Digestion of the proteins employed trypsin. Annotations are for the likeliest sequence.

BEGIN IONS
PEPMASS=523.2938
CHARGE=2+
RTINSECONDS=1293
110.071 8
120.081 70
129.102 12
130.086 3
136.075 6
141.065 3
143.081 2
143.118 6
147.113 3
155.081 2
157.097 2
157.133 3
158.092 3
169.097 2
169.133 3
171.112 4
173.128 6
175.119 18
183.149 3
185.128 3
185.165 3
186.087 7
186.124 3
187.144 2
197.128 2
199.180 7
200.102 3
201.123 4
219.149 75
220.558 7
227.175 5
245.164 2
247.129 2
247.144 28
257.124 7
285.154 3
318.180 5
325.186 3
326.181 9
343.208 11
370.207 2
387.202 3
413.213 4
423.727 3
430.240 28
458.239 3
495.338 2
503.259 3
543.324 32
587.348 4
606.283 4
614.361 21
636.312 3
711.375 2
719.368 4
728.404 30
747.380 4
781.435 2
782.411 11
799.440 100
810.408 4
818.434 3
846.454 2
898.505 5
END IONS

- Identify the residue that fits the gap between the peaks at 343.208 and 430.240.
  The match is serine (S): gap 87.032, residue mass 87.032.

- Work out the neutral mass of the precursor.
  From (m/z − 1.00728) × 2 we get 1044.573 Da.

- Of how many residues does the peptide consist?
  The peptide is 10 residues long.

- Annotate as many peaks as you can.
  799.440 → y8
219.149 → a2
120.081 → imm(F)
543.324 → y5
728.404 → y7
247.144 → b2
430.240 → y4
614.361 → y6
175.119 → y1
343.208 → y3
782.411 → b8-H2O
326.181 → y3-NH3
186.087 → AN internal
257.124 → ANA internal
173.128 → LS-CO internal
143.118 → VA-CO internal
318.180 → b3
898.505 → y9
413.213 → y4-NH3
171.112 → VA internal
201.123 → LS internal
158.092 → y1-NH3
157.133 → AL-CO internal
285.154 → VAN internal
185.128 → AL internal
503.259 → b5
169.097 → PA internal
711.375 → y7-NH3
781.435 → y8-H2O
370.207 → ANAL internal

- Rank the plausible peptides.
  FVANALSPAR
Match confidence: very high

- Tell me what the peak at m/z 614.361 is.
  The peak at m/z 614.361 comes from y6, that is, the last 6 residues (ALSPAR), charge 1+.

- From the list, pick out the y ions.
  y1, y3, y4, y5, y6, y7, y8 and y9.

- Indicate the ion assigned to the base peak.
  m/z 799.440 is assigned as y8, that is, the last 8 residues (ANALSPAR), charge 1+.